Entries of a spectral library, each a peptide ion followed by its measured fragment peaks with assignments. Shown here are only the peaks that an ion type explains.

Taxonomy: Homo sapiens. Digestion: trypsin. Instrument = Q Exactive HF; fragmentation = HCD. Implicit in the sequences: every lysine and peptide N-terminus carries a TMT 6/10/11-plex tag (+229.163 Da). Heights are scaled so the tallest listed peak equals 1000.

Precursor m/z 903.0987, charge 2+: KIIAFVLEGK
x=230.171; ab=1000; id=whole tag
x=376.278; ab=114; id=y1
x=433.298; ab=384; id=y2
x=516.359; ab=103; id=b5²⁺
x=562.344; ab=151; id=y3
x=587.431; ab=452; id=b1
x=675.429; ab=219; id=y4
x=700.516; ab=125; id=b2
x=774.496; ab=106; id=y5
x=813.600; ab=210; id=b3
x=884.637; ab=133; id=b4
x=921.563; ab=184; id=y6
x=992.598; ab=125; id=y7
x=1031.708; ab=125; id=b5
x=1105.686; ab=109; id=y8
x=1130.777; ab=180; id=b6
x=1218.771; ab=210; id=y9
x=1243.856; ab=96; id=b7
x=1372.898; ab=162; id=b8
Chance of being right: 0.99